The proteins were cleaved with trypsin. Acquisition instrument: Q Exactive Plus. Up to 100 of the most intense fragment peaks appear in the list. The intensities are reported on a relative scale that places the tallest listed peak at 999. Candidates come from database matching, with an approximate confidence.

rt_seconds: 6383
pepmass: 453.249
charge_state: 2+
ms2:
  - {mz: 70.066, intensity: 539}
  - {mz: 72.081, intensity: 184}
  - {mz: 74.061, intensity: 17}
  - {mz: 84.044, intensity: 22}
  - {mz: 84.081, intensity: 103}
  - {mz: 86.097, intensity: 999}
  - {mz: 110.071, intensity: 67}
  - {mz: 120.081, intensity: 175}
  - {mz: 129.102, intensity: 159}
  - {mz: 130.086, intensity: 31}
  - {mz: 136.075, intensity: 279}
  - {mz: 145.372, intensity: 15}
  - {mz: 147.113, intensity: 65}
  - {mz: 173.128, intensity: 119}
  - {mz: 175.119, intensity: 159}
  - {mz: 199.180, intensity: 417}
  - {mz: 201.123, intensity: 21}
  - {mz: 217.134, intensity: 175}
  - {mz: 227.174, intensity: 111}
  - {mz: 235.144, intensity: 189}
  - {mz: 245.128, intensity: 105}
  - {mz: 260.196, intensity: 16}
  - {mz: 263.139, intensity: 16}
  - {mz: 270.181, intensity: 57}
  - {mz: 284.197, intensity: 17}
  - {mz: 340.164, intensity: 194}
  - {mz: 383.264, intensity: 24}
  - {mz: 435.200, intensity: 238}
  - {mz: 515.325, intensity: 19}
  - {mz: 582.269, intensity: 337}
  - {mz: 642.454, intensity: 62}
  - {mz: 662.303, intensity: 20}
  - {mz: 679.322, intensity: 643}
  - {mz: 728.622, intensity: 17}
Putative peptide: LLPFMER
Probability: 0.90
Mods: none
Elemental formula: C42H68N10O10S
Theoretical neutral mass: 904.4841 Da
Matched intensity: 73%
Bond coverage: 4 of 6
Species: Plasmodium berghei
Measured neutral mass: 904.483 Da
Order taken from the database: M5-E6
Ions assigned:
70.066 → Imm-P
84.044 → Imm-E-H2O
86.097 → Imm-L/I
120.081 → Imm-F
175.119 → y1
199.180 → a2
217.134 → internal PF-CO
227.174 → b2
245.128 → internal PF
340.164 → y5(2+)
435.200 → y3
582.269 → y4
679.322 → y5